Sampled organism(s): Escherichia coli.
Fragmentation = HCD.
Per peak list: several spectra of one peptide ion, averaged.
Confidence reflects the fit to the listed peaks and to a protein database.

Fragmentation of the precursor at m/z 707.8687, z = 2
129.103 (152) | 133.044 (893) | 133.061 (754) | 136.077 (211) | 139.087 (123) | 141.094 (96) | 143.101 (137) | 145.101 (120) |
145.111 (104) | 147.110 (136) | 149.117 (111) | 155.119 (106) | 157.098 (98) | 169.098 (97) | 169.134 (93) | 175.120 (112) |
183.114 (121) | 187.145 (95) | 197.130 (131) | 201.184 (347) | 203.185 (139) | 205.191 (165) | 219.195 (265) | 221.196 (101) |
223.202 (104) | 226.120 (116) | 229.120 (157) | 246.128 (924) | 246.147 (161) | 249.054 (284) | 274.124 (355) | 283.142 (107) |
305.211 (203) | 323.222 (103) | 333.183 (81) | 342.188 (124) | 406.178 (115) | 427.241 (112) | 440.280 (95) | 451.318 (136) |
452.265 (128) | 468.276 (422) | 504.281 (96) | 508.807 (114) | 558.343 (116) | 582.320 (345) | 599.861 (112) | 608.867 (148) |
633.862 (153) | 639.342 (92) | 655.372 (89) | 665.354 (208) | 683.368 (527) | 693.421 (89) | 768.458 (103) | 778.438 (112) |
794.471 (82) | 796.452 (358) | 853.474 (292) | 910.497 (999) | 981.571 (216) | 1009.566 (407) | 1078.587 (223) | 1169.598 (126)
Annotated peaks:
ion	m/z
internal GV-CO	129.103
immonium C(cam)	133.044
y1	133.061
immonium Y	136.077
internal GV	157.098
y2-NH3	229.120
internal C[Carbamidomethyl]L-CO	246.128
y2	246.147
internal C[Carbamidomethyl]L	274.124
whole tag	305.211
y3	406.178
a1	440.280
b1	468.276
b2	582.320
a3	655.372
b3-H2O	665.354
b3	683.368
a4	768.458
b4-H2O	778.438
b4	796.452
b5	853.474
b6	910.497
a7	981.571
b7	1009.566
b8	1169.598
Possible peptides:
- [iTRAQ8plex]-YNTLGGVC[Carbamidomethyl]LN (99%)
Formula: C54[13C]7H99N16[15N]O19S | Explained intensity: 62% | Cleavages seen: 9 of 9